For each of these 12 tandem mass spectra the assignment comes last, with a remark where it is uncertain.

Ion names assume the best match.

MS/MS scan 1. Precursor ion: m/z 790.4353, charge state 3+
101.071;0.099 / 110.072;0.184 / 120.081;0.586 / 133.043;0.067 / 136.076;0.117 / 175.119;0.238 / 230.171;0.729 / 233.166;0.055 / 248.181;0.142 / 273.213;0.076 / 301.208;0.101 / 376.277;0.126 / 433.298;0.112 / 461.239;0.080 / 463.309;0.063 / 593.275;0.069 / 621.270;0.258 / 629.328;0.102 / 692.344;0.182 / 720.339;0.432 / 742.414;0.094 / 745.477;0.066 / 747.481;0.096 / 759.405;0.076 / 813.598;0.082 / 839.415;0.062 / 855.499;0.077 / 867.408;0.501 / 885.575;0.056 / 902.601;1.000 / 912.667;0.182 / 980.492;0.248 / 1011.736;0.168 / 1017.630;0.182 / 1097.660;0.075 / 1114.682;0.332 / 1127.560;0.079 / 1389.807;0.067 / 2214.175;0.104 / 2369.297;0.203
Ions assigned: 101.071 is imm(Q) | 120.081 is imm(F) | 133.043 is imm(C(cam)) | 175.119 is y1 | 230.171 is whole tag | 273.213 is a1 | 301.208 is b1 | 461.239 is b2 | 593.275 is a3 | 621.270 is b3 | 692.344 is a4 | 720.339 is b4 | 839.415 is a5 | 867.408 is b5 | 885.575 is y6-NH3 | 902.601 is y6 | 980.492 is b6 | 1017.630 is y7 | 1097.660 is y8-NH3 | 1114.682 is y8 | 1127.560 is b7 | 1389.807 is y10 | 2369.297 is precursor
Putative peptide: (tmt)-AC(cam)C(cam)VFIFQPN(deam)GK(tmt)IVTR - very high
Calculated monoisotopic mass: 2368.2801 Da
Explained intensity: 76%
Backbone bonds with an ion: 11 of 15

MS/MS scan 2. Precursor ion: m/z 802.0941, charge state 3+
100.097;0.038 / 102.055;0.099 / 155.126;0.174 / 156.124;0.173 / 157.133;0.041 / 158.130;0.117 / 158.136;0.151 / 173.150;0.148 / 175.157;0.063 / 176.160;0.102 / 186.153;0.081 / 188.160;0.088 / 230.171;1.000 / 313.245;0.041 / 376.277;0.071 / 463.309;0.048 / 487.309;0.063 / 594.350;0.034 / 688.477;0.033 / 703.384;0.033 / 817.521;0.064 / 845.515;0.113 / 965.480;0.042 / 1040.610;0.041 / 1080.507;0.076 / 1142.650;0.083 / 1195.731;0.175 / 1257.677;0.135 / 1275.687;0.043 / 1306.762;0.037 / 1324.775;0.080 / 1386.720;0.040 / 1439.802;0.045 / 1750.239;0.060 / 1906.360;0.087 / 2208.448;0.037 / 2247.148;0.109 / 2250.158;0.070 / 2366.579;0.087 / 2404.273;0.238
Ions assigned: 102.055 is imm(E) | 230.171 is whole tag | 376.277 is y1 | 463.309 is y2 | 487.309 is b2 | 594.350 is y3 | 703.384 is b4 | 965.480 is b6 | 1080.507 is b7 | 1195.731 is y6 | 1306.762 is y7-H2O | 1324.775 is y7 | 1439.802 is y8 | 2404.273 is precursor
Putative peptide: K(tmt)ESEFDDEPK(tmt)FMSK(tmt) - low; else (tmt)-KESEFDDEPK(tmt)FMSK(tmt) - low
The site of the modification is ambiguous.

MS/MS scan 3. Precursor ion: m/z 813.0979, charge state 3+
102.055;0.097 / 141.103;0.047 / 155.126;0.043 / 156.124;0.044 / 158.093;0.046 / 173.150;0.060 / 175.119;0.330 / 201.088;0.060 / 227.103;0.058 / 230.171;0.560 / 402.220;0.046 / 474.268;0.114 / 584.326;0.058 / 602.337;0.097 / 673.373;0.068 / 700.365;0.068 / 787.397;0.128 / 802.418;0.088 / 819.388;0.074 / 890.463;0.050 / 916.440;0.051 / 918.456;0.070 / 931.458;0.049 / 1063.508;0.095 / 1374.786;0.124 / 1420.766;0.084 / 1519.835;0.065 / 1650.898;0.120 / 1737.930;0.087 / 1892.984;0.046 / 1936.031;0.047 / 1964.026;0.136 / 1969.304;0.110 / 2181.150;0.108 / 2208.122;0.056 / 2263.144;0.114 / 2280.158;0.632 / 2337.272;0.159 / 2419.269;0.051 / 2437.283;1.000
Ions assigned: 102.055 is imm(E) | 158.093 is y1-NH3 | 175.119 is y1 | 230.171 is whole tag | 474.268 is y4 | 584.326 is b3-H2O | 602.337 is b3 | 700.365 is y6 | 787.397 is y7 | 819.388 is b5 | 890.463 is a6 | 916.440 is y8 | 918.456 is b6 | 1063.508 is y9 | 1374.786 is b8 | 1420.766 is y10 | 1519.835 is y11 | 1650.898 is b10 | 1737.930 is b11 | 1892.984 is y15 | 1936.031 is a13 | 1964.026 is b13 | 2437.283 is precursor
Putative peptide: (tmt)-SK(succ)GC(cam)GVVK(tmt)FESPEVAER - high
Calculated monoisotopic mass: 2436.2725 Da
Explained intensity: 66%
Backbone bonds with an ion: 11 of 16

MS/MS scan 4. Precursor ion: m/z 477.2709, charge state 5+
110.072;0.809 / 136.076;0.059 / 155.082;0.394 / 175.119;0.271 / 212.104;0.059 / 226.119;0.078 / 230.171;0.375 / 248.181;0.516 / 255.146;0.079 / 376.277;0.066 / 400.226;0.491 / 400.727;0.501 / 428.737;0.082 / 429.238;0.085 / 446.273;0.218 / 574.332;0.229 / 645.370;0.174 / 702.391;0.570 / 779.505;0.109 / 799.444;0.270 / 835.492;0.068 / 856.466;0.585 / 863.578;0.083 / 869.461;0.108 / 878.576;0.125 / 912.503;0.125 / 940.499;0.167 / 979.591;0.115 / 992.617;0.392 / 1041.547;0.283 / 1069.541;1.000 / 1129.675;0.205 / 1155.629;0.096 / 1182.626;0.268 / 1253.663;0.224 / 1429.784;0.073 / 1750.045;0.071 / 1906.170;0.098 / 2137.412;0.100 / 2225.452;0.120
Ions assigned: no assignments
Putative peptide: unknown

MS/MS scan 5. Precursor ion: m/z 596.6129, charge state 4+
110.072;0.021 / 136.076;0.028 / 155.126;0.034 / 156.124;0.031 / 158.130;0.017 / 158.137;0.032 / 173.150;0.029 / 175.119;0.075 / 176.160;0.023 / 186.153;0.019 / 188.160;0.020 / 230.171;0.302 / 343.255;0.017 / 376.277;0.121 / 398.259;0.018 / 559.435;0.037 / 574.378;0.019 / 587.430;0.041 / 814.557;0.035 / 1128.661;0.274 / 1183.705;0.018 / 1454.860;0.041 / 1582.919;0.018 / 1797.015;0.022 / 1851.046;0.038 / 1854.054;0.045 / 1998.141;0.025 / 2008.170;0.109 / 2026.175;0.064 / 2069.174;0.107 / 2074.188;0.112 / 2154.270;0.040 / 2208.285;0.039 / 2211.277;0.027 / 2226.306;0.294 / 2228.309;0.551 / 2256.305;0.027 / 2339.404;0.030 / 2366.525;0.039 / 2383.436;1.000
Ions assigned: no assignments
Putative peptide: unknown

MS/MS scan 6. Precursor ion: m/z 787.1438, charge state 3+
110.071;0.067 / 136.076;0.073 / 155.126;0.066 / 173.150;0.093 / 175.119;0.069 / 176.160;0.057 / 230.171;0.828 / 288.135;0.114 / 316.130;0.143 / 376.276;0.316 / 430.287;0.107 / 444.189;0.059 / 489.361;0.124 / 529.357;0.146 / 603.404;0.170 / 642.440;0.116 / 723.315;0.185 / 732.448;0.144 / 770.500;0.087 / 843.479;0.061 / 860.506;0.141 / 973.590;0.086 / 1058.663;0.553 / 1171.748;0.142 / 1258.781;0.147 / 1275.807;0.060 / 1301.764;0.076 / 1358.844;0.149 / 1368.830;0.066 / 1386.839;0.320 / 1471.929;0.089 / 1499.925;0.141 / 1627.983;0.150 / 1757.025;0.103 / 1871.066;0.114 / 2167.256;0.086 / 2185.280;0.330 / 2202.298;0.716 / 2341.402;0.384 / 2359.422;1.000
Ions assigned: 230.171 is whole tag | 376.276 is y1 | 489.361 is y2 | 603.404 is y3 | 732.448 is y4 | 843.479 is y5-NH3 | 860.506 is y5 | 973.590 is y6 | 1058.663 is b5 | 1171.748 is b6 | 1258.781 is b7 | 1301.764 is y9 | 1358.844 is a8 | 1368.830 is b8-H2O | 1386.839 is b8 | 1471.929 is a9 | 1499.925 is b9 | 1627.983 is b10 | 1757.025 is b11 | 1871.066 is b12 | 2359.422 is precursor
Putative peptide: EVK(tmt)K(tmt)DLSQLQENLK(tmt) - very high
Calculated monoisotopic mass: 2358.4091 Da
Explained intensity: 62%
Backbone bonds with an ion: 9 of 13

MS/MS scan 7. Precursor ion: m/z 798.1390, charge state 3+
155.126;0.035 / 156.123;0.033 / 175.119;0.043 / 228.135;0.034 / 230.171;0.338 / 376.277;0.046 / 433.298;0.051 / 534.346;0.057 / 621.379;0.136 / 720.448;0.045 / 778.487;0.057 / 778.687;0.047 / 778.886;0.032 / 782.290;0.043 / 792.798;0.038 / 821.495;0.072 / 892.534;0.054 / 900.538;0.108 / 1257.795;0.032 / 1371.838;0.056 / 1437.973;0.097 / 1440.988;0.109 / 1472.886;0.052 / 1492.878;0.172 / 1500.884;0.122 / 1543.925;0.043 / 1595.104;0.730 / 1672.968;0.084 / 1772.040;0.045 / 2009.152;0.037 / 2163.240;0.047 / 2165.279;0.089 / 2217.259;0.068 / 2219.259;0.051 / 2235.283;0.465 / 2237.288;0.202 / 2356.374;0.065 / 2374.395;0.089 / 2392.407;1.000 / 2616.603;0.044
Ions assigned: 228.135 is b2 | 230.171 is whole tag | 376.277 is y1 | 433.298 is y2 | 534.346 is y3 | 621.379 is y4 | 720.448 is y5 | 821.495 is y6 | 892.534 is y7 | 900.538 is b6 | 1257.795 is b7 | 1371.838 is b8 | 1472.886 is a9 | 1492.878 is y10 | 1500.884 is b9 | 1672.968 is b11 | 1772.040 is b12 | 2165.279 is y14 | 2392.407 is precursor
Putative peptide: VQSLK(tmt)DK(tmt)NEATVSTGK(tmt) - very high
Calculated monoisotopic mass: 2391.3942 Da
Explained intensity: 52%
Backbone bonds with an ion: 11 of 15

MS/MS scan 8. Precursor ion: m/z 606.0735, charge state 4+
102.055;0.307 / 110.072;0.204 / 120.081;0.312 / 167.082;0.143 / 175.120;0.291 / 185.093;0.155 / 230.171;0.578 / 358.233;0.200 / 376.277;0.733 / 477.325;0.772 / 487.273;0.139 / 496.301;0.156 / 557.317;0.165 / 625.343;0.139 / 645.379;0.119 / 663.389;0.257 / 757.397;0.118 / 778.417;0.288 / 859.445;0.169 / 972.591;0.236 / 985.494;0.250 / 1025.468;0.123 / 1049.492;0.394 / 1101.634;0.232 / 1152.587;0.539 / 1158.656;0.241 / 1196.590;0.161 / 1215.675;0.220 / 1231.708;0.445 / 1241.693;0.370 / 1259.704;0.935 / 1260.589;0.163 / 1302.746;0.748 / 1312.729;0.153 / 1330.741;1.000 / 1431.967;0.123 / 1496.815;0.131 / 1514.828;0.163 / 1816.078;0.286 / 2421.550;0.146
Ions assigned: 102.055 is imm(E) | 167.082 is int. PS-H2O | 185.093 is int. PS | 230.171 is whole tag | 358.233 is b1 | 376.277 is y1 | 477.325 is y2 | 487.273 is b2 | 645.379 is y4-H2O | 663.389 is y4 | 778.417 is y5 | 972.591 is b5 | 1101.634 is b6 | 1158.656 is b7 | 1231.708 is a8 | 1241.693 is b8-H2O | 1259.704 is b8 | 1302.746 is a9 | 1312.729 is b9-H2O | 1330.741 is b9 | 1496.815 is b11-H2O | 1514.828 is b11
Putative peptide: (tmt)-QEAGK(tmt)EGTAPSEN(deam)GETK(tmt) - very high
Calculated monoisotopic mass: 2420.2639 Da
Explained intensity: 68%
Backbone bonds with an ion: 12 of 16

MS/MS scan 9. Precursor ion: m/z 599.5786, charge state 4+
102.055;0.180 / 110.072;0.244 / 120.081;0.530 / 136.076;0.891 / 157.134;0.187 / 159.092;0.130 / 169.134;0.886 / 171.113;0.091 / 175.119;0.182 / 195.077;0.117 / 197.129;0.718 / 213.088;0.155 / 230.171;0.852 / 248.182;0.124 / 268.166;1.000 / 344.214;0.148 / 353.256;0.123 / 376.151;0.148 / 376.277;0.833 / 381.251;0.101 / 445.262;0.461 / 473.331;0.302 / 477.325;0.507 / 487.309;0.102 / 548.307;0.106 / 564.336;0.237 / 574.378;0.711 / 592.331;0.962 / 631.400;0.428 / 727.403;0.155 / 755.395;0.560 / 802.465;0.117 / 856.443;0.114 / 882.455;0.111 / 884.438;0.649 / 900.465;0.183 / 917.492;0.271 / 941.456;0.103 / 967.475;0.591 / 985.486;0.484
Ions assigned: 102.055 is imm(E) | 120.081 is imm(F) | 136.076 is imm(Y) | 169.134 is int. PV-CO | 171.113 is int. VA | 197.129 is int. PV | 230.171 is whole tag | 268.166 is int. PVA | 344.214 is b1 | 376.277 is y1 | 381.251 is int. LPVA | 445.262 is b2 | 477.325 is y2 | 564.336 is a3 | 574.378 is y3 | 592.331 is b3 | 631.400 is y4 | 727.403 is a4 | 755.395 is b4 | 802.465 is y6 | 856.443 is a5 | 884.438 is b5 | 900.465 is y7-NH3 | 917.492 is y7 | 967.475 is b6-H2O | 985.486 is b6
Putative peptide: (tmt)-NTFYETLPVAIN(deam)GNGPTK(tmt) - low; else (tmt)-NTFYETLPVAINGN(deam)GPTK(tmt) - very low
The site of the modification is ambiguous.

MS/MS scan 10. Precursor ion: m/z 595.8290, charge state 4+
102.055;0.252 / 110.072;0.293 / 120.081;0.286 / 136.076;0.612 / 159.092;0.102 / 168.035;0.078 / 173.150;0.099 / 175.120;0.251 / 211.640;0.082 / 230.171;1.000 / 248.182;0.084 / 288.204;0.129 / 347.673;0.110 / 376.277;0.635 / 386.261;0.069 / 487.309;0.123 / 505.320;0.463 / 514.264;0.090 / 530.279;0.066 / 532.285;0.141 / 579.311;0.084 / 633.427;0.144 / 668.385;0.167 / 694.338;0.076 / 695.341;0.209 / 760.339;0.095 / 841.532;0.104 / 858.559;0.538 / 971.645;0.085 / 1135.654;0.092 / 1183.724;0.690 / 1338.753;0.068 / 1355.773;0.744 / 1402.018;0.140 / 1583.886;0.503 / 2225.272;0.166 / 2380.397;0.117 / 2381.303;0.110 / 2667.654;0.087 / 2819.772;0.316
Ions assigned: 102.055 is imm(E) | 136.076 is imm(Y) | 230.171 is whole tag | 376.277 is y1 | 487.309 is y2-H2O | 505.320 is y2 | 668.385 is y3 | 841.532 is b3-NH3 | 858.559 is b3 | 971.645 is b4 | 1183.724 is b6 | 1338.753 is b8-NH3 | 1355.773 is b8 | 1583.886 is b10
Putative peptide: (tmt)-RK(tmt)DLPN(deam)GDIDEYEK(tmt) - very high
Calculated monoisotopic mass: 2379.2890 Da
Explained intensity: 63%
Backbone bonds with an ion: 8 of 13

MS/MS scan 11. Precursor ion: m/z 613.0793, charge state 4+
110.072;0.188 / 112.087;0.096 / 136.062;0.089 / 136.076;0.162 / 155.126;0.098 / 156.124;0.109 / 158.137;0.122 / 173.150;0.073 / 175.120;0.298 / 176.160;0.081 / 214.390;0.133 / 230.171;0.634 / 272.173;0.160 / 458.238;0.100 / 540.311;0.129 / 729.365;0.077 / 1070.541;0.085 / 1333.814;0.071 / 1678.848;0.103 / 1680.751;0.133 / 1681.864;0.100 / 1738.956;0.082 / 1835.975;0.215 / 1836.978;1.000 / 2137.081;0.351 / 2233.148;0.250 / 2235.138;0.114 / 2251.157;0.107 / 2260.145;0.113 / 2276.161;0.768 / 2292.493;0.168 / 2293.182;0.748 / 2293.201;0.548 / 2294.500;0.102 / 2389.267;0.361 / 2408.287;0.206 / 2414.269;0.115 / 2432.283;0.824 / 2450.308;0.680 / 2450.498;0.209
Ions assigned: 112.087 is imm(R-NH3) | 175.120 is y1 | 230.171 is whole tag | 272.173 is y2 | 729.365 is y6 | 1333.814 is b5 | 1835.975 is b9
Putative peptide: (tmt)-MEK(tmt)K(tmt)EEEEN(deam)GERPR - moderate

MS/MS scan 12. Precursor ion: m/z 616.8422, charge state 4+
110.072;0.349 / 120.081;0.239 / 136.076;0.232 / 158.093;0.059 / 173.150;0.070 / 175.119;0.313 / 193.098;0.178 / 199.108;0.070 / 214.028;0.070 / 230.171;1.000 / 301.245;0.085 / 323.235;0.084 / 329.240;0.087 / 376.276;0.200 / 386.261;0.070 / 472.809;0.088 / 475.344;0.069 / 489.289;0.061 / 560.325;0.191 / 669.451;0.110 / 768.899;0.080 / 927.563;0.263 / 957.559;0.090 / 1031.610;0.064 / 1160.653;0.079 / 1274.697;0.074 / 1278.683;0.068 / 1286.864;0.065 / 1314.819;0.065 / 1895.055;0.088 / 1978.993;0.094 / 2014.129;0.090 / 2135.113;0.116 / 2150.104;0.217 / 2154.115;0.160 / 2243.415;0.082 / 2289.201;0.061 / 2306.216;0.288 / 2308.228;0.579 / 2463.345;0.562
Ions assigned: 120.081 is imm(F) | 158.093 is y1-NH3 | 175.119 is y1 | 230.171 is whole tag | 301.245 is a1 | 329.240 is b1 | 768.899 is b10²⁺ | 927.563 is y5 | 1031.610 is b6 | 1160.653 is b7 | 1274.697 is b8 | 2135.113 is y14 | 2463.345 is precursor
Putative peptide: (tmt)-VC(cam)GK(tmt)GAENFDK(tmt)FFTR selected as M+1 - high
Calculated monoisotopic mass: 2462.3349 Da
Explained intensity: 44%
Backbone bonds with an ion: 6 of 14

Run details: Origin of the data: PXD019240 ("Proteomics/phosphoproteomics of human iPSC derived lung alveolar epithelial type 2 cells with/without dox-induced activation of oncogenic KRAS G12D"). The sample material stems from Homo sapiens. The digest was prepared with trypsin. The mass spectrometer was Q Exactive HF-X. Fragment m/z values are singly charged equivalents where a charge could be assigned, and as recorded otherwise.